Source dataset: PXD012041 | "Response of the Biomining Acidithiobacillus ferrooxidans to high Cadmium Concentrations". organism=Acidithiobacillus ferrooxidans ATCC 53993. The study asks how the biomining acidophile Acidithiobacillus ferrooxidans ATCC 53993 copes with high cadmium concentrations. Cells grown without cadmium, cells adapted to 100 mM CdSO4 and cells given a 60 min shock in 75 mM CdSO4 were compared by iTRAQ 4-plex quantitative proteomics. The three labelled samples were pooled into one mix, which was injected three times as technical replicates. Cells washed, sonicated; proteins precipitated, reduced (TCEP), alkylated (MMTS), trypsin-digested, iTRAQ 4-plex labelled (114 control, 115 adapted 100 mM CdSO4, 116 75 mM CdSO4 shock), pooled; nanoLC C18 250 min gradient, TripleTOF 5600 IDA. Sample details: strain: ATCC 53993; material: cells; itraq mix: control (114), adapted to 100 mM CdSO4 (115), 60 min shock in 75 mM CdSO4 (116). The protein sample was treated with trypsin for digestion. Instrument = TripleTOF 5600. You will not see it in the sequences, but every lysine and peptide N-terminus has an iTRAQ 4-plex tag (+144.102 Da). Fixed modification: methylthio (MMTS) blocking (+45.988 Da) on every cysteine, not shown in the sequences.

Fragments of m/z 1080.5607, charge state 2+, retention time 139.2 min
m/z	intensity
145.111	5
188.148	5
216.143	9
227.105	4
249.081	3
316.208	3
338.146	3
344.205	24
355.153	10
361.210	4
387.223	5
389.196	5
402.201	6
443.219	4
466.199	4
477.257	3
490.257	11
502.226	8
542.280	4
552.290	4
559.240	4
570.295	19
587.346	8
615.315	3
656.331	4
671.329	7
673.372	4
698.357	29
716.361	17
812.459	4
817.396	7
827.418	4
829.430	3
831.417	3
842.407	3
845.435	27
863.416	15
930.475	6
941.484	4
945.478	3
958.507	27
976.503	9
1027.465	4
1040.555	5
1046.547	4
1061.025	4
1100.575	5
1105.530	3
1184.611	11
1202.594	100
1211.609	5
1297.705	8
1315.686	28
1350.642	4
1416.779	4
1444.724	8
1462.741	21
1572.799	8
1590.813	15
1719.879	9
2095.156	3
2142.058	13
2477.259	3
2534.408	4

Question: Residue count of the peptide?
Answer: Length: 17 residues.

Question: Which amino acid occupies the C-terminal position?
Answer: Arginine (R)

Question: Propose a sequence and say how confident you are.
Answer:
1. AQPEQFLPEIFPEESVR [99%]

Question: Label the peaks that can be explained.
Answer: a1 (188.15); b1 (216.14); a2 (316.21); b2 (344.21); y4 (490.26); internal-PEQF (502.23); b4-18 (552.29); b4 (570.30); internal-PEQFL (615.32); b5 (698.36); y6 (716.36); b6-18 (827.42); b6 (845.44); y7 (863.42); b7-17 (941.48); b7 (958.51); y8 (976.50); b9 (1184.61); y10 (1202.59); b10 (1297.71); y11 (1315.69); y12-18 (1444.72); y12 (1462.74); y13-18 (1572.80); y13 (1590.81); y14 (1719.88)

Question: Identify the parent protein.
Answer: Hsp33 family molecular chaperone HslO (DN052_01320, A0A2W1K4H3), residues 195 to 211.

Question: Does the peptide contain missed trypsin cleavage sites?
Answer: No missed cleavages.

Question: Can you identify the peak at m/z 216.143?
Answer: That peak, m/z 216.143, is b1: the first residue (A), charge 1+.